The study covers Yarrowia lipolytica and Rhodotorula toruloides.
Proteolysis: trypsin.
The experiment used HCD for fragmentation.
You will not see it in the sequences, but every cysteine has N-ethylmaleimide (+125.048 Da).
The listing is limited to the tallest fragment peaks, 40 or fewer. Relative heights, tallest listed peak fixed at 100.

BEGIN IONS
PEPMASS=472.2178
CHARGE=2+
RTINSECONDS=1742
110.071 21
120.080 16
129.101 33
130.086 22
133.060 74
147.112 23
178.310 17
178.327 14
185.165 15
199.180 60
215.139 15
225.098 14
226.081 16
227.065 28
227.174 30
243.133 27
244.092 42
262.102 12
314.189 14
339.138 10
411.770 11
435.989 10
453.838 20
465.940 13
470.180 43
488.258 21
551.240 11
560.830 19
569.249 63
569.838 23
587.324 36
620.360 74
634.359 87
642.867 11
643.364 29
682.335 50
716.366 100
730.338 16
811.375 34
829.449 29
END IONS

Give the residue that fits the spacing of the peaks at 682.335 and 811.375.
For a gap of 129.040, the match is glutamate (E), with residue mass 129.043.

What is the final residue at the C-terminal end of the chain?
N, that is, asparagine.

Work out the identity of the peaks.
mz,ion
133.060,y(1) +N
262.102,y(2) +E
225.098,b(2) +HS
339.138,b(3) +N
470.180,b(4) +M
569.249,b(5) +V
682.335,b(6) +L
811.375,b(7) +E
244.092,y(2)-H2O
551.240,b(5)-H2O
110.071,imm. H

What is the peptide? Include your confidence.
HSNMVLEN
How sure: near certain

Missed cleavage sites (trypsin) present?
Missed cleavages: none.

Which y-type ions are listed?
y1 and y2.

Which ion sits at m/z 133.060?
The identity of the m/z 133.060 peak is y(1): the last residue (N), charge 1+.

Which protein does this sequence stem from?
Small nuclear ribonucleoprotein Sm D2 (B0I71DRAFT_127320, A0A1H6PX41, Yarrowia lipolytica), residues 66 to 73; it is shared, with other genes numbering 1.